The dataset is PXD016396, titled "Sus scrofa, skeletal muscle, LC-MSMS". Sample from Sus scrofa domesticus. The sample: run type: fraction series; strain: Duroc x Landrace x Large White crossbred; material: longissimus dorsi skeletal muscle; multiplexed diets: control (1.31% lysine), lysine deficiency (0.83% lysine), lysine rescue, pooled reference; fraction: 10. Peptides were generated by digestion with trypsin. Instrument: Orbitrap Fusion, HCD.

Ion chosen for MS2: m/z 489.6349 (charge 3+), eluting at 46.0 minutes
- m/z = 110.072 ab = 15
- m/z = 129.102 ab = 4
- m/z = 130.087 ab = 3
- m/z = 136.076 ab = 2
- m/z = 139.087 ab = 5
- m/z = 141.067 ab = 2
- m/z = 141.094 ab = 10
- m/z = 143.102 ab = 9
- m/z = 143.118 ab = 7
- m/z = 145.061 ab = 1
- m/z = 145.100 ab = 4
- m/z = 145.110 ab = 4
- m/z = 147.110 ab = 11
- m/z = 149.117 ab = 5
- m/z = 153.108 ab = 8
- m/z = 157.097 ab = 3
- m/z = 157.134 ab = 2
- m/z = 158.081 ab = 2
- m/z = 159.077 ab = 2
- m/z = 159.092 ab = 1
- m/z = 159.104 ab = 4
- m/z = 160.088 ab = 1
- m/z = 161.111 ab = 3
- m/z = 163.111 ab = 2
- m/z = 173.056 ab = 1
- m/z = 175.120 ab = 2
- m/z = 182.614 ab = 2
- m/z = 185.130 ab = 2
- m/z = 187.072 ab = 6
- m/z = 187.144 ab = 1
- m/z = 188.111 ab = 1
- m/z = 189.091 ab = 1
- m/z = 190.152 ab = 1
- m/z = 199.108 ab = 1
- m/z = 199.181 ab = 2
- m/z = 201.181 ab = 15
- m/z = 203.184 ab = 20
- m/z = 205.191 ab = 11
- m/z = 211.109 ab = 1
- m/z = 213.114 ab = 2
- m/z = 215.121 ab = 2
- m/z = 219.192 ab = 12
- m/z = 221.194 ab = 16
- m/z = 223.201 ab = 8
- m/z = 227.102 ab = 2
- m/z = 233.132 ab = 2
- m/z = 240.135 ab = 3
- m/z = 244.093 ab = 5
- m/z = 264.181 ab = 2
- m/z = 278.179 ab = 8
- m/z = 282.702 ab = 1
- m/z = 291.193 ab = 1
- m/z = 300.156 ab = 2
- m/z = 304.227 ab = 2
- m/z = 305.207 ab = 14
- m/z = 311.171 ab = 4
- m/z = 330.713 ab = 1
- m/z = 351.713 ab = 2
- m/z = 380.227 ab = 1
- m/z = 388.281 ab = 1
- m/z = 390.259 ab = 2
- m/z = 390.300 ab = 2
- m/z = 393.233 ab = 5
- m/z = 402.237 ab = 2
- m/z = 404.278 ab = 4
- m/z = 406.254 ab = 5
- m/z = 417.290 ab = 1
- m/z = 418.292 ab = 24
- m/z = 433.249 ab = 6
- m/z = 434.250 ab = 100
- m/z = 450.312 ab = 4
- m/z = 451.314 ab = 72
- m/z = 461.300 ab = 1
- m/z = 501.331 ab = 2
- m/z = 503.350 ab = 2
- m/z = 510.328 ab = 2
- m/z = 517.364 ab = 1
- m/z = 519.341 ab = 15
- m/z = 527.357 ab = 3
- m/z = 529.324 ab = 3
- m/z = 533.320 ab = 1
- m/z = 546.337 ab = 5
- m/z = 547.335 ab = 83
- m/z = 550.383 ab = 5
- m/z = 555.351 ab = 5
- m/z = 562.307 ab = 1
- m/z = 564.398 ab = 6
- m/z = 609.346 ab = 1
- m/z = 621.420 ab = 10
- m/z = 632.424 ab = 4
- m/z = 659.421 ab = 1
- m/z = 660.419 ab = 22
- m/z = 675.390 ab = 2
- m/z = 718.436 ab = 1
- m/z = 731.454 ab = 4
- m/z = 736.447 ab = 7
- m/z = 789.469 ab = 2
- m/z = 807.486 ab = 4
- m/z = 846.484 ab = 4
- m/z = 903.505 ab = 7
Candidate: [+304.2054]-EIIADGLK[+304.2054] (99%)
PTMs: an iTRAQ 8-plex tag on the N-terminus and an iTRAQ 8-plex tag on K8
Bonds covered: 7 of 7
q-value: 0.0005
Neutral mass: 1465.883 Da
Labelled peaks: 434.250 is b1 | 547.335 is b2 | 451.314 is y1 | 660.419 is b3 | 519.341 is a2 | 621.420 is y3 | 903.505 is b6 | 736.447 is y4 | 564.398 is y2 | 187.072 is internal-AD | 406.254 is a1 | 244.093 is internal-ADG | 846.484 is b5 | 632.424 is a3 | 731.454 is b4 | 807.486 is y5 | 529.324 is b2-H2O | 300.156 is internal-IAD | 159.077 is internal-AD-CO | 789.469 is y5-H2O | 718.436 is y4-H2O | 173.056 is internal-DG | 145.061 is internal-DG-CO | 282.702 is y2(2+)